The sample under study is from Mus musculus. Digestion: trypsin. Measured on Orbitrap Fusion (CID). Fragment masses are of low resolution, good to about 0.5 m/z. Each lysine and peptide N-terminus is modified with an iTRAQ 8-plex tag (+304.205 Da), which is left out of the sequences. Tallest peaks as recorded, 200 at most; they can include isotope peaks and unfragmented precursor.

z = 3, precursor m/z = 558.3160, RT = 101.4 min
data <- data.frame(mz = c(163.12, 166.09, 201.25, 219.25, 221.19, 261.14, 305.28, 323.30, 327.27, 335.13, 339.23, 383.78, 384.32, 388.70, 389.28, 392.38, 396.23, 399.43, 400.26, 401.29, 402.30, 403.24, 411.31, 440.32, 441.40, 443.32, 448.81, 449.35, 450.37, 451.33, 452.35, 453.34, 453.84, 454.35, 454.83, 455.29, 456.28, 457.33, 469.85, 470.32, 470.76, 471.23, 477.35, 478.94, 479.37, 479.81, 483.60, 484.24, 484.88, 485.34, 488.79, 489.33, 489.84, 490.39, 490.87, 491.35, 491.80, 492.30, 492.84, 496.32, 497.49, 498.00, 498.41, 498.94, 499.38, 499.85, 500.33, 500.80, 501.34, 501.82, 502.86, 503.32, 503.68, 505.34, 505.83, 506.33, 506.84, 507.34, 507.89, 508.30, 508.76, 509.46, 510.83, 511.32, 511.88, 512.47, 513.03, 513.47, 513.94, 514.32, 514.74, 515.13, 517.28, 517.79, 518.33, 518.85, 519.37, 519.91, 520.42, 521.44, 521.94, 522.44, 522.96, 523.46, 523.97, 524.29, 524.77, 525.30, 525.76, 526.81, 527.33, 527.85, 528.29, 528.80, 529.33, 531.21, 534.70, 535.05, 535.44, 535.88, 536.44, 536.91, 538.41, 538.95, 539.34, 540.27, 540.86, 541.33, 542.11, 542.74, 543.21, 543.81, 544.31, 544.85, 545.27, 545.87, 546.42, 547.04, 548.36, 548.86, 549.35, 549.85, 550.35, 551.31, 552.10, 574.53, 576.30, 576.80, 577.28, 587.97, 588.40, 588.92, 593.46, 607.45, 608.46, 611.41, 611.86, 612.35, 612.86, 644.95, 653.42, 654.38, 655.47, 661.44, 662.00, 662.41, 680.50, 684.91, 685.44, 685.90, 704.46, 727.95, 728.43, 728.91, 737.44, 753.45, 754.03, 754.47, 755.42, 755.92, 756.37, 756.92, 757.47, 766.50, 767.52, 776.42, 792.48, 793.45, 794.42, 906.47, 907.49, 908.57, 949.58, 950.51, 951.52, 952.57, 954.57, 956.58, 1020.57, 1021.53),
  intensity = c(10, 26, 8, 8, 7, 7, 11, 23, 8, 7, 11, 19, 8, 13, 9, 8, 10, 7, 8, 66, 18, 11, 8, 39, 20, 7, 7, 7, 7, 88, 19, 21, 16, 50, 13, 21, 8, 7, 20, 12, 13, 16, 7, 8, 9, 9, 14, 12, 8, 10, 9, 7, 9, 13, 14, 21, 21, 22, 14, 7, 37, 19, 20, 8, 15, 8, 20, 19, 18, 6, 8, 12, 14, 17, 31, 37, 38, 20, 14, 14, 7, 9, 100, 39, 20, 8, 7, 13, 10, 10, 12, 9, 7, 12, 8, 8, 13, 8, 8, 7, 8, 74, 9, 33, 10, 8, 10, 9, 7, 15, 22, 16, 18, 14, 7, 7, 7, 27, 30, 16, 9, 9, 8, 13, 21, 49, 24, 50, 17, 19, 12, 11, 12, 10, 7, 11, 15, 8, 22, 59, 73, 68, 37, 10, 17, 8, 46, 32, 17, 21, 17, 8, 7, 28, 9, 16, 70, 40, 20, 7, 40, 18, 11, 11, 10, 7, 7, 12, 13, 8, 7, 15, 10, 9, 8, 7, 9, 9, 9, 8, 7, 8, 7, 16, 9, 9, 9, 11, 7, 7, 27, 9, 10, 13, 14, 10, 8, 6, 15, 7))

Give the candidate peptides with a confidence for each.
M(+15.99)PNLMLMAK [firm]

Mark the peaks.
y3(2+) (327.27), y4(2+) (383.78), b4(2+) (388.70), y5(2+) (449.35), y1 (451.33), b5(2+) (454.35), y6(2+) (505.83), b6(2+) (510.83), y2 (522.44), b2 (549.35), b7(2+) (576.30), y8(2+) (611.41), y3 (653.42), y3 M+1 (654.38), y4 (766.50), y4 M+1 (767.52), b4 (776.42), b5 (907.49), b5 M+1 (908.57), b6 (1020.57), b6 M+1 (1021.53)

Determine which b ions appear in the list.
b2, b4, b5, b6 and b7.

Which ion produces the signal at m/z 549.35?
That peak, m/z 549.35, is b2: the first 2 residues (MP), charge 1+.